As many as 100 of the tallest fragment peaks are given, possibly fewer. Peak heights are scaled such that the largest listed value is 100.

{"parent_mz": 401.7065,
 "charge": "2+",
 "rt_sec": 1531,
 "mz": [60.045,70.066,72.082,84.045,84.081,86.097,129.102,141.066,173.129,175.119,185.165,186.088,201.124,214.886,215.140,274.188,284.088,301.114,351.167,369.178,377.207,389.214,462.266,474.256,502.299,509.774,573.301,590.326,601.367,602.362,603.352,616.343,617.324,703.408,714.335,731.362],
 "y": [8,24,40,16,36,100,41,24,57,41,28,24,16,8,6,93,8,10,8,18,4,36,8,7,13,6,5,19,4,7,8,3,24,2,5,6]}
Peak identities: y1 +R = 175.119 | y2 +V = 274.188 | y3 +D = 389.214 | y4 +L = 502.299 | y5 +D = 617.324 | y6 +N = 731.362 | b2 +AN = 186.088 | b3 +D = 301.114 | y6-NH3 = 714.335 | b3-NH3 = 284.088 | immonium V = 72.082 | immonium L/I = 86.097
First choice: ANDLDVR
Confidence in the match: very high, 99%
Close rivals: n/a
Chemical formula: C32H55N11O13
Explained intensity: 52%
From protein: Transcription factor EB (Tfeb, Q9R210)
Location: 264-270
Observed mass: 801.398 Da
Order taken from the database: none

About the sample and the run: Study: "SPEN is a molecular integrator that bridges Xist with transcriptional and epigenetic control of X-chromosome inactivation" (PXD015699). Sample organism: Mus musculus. Sample conditions: material: nuclear extract; extract: GFP-trap immunoprecipitate. Protein digestion was performed with trypsin. Run on Q Exactive HF-X, fragmented with HCD.